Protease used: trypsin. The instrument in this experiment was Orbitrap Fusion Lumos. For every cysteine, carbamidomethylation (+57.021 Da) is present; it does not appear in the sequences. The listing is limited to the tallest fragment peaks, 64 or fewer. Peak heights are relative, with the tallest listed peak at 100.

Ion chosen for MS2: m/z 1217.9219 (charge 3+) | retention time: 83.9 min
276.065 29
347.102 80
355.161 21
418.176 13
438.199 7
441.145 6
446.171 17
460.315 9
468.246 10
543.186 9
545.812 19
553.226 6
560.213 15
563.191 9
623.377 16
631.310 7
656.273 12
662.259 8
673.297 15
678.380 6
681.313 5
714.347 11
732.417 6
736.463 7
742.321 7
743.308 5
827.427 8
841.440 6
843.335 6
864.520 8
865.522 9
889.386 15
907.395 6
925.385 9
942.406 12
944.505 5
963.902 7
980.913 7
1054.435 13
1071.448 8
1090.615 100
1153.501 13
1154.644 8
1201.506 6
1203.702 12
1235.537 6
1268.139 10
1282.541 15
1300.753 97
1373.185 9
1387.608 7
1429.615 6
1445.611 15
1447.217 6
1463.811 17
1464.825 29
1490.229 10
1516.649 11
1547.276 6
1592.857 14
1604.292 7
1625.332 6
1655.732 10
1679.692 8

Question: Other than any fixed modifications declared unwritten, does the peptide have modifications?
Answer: Modifications to report: none.

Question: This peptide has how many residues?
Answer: A total of 31 residues.

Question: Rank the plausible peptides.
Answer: CDAVNISFPNPEDKEDEVEYPIPEQIYTIVK - 99%

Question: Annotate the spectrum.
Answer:
276.065,b2
347.102,b3
355.161,int. PEQ
418.176,a4
438.199,int. PNPE
446.171,b4
460.315,y4
468.246,int. IPEQ
543.186,b5-NH3
545.812,y9++
553.226,int. PNPED
560.213,b5
623.377,y5
631.310,int. PEQIY
656.273,b6-NH3
673.297,b6
678.380,int. PIPEQI
732.417,y12++
736.463,y6
742.321,b7-H2O
743.308,b7-NH3
864.520,y7
889.386,b8-H2O
907.395,b8
980.913,b17++
1090.615,y9
1203.702,y10
1300.753,y11
1373.185,y23++
1463.811,y12
1464.825,y12 M+1
1490.229,y25++
1592.857,y13